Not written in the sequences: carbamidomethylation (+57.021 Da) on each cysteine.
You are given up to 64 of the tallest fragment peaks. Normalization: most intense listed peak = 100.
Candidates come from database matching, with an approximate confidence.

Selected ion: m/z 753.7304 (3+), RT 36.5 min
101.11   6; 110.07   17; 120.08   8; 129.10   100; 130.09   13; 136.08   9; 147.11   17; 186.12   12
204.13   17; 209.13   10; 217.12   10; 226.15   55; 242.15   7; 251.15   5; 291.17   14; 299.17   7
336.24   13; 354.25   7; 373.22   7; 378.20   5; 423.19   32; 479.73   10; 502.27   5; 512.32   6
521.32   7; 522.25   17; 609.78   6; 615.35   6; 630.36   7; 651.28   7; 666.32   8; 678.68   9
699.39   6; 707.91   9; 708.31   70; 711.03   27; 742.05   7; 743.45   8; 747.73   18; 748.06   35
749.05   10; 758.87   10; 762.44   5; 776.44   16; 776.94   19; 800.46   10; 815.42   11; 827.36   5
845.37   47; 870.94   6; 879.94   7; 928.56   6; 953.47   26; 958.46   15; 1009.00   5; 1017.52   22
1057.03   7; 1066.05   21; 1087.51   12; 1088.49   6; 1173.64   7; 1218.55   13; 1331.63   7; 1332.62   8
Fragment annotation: 147.11 [y1 +K] | 204.13 [y2 +G] | 291.17 [y3 +S] | 378.20 [y4 +S] | 522.25 [y6 +GS] | 708.31 [y8 +GE] | 845.37 [y9 +H] | 423.19 [y9^2] | 958.46 [y10 +L] | 479.73 [y10^2] | 1087.51 [y11 +E] | 1218.55 [y12 +M] | 609.78 [y12^2] | 1331.63 [y13 +L] | 666.32 [y13^2] | 758.87 [y15^2 +GK] | 815.42 [y16^2 +L] | 879.94 [y17^2 +E] | 953.47 [y18^2 +F] | 1017.52 [y19^2 +K] | 678.68 [y19^3] | 1066.05 [y20^2 +P] | 711.03 [y20^3] | 226.15 [b2 +KP] | 354.25 [b3 +K] | 630.36 [b5 +FE] | 800.46 [b7 +LG] | 928.56 [b8 +K] | 521.32 [b9^2 +L] | 707.91 [b12^2 +MEL] | 776.44 [b13^2 +H] | 1057.03 [b20^2] | 129.10 [y1-18] | 130.09 [y1-17] | 186.12 [y2-18] | 827.36 [y9-18] | 870.94 [y17-18^2] | 1009.00 [y19-17^2] | 209.13 [b2-17] | 336.24 [b3-18] | 512.32 [b9-18^2] | 699.39 [b12-17^2] | 101.11 [a1] | 747.73 [p-18^3] | 748.06 [p-17^3] | 251.15 [int(LH)] | 373.22 [int(PKF)] | 502.27 [int(PKFE)] | 615.35 [int(PKFEL)] | 110.07 [imm H] | 120.08 [imm F] | 776.94 [b13^2 isotope]
Likeliest peptide: KPKFELGKLMELHGEGSSSGK, probability 99%
Mods: none; Molecular formula: C99H163N27O31S; Matched intensity: 90%; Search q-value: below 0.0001; Observed mass: 2258.169 Da; Residues the ladder does not order: G14-E15, G16-S17

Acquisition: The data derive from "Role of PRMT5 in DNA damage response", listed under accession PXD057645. The sample analysed here came from Homo sapiens. Proteins were proteolysed with trypsin. Mass spectrometer Orbitrap Exploris 240, fragmentation HCD.